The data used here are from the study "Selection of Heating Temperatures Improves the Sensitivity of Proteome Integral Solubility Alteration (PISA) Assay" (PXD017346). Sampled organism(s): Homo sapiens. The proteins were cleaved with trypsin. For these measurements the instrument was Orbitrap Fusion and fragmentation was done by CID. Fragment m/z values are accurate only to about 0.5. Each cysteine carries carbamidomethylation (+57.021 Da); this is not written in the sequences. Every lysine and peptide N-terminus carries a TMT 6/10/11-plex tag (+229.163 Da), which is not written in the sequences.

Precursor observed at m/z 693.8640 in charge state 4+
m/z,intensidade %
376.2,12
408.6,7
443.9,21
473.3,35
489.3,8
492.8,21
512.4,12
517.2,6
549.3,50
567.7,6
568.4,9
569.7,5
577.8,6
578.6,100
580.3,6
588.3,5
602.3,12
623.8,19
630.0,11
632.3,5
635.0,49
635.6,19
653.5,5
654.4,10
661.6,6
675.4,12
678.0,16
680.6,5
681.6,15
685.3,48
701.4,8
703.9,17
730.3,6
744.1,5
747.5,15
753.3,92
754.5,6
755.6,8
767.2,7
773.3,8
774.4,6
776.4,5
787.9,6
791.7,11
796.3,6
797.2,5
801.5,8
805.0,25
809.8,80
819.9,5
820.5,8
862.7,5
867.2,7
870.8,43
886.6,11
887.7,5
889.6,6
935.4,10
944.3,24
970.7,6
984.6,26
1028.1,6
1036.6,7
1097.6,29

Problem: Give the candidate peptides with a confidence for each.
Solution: QMLVNAFTEQILPHFSTEGPQR (0.99)

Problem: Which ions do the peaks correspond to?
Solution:
443.9,b6++
489.3,b2
578.6,y10++
602.3,b3
630.0,y16+++
635.0,y11++
701.4,b4
753.3,b11++
755.6,y13++
809.8,b12++
819.9,y14++
870.8,y15++
886.6,b6
887.7,b6 isotope
944.3,y16++
1036.6,y18++

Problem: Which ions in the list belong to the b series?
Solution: b2, b3, b4, b6, b11 and b12.

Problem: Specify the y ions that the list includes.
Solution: y10, y11, y13, y14, y15, y16 and y18.